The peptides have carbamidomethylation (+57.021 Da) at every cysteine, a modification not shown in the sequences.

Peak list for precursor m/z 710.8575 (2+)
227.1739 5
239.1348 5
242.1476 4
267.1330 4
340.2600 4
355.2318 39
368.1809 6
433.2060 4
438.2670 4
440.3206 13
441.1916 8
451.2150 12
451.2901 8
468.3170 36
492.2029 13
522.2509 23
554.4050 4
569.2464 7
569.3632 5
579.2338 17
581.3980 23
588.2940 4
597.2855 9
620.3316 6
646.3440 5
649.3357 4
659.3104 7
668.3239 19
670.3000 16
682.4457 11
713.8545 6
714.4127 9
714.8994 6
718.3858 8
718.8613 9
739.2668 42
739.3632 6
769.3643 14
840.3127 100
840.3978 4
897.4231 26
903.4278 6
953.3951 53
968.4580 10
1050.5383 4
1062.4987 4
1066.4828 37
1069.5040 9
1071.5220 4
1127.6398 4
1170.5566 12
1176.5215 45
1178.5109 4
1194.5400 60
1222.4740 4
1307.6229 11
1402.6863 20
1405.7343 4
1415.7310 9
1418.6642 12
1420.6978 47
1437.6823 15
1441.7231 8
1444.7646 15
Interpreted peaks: 492.20 [y4], 579.23 [y5], 739.27 [y6], 840.31 [y7], 953.40 [y8], 1066.48 [y9], 1194.54 [y10], 1307.62 [y11], 227.17 [b2], 355.23 [b3], 468.32 [b4], 581.40 [b5], 682.45 [b6], 1176.52 [y10-18], 451.29 [b4-17], 440.32 [a4], 1420.70 [precursor], 242.15 [int(LQ)]
Assignment: LLQLLTCSSDDR
Confidence: 99%
Modifications: only the fixed ones | Chemical formula: C58H101N17O22S | Calculated monoisotopic mass: 1419.7028 Da | Precursor mass error: -1.6 ppm | Bond coverage: 8 of 11 | From protein: Nuclear receptor coactivator 3 (Ncoa3, O09000) | Protein positions: 614-625 | Taxon: Mus musculus | Order taken from the database: S9-R12

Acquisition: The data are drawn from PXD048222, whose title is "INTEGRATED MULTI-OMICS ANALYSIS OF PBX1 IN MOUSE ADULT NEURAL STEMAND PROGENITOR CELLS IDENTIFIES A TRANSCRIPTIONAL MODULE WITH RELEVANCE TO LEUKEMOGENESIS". The sample analysed here came from Mus musculus. Protein cleavage by trypsin. Measured on timsTOF Pro 2. Fragment m/z values are singly charged equivalents where a charge could be assigned, and as recorded otherwise.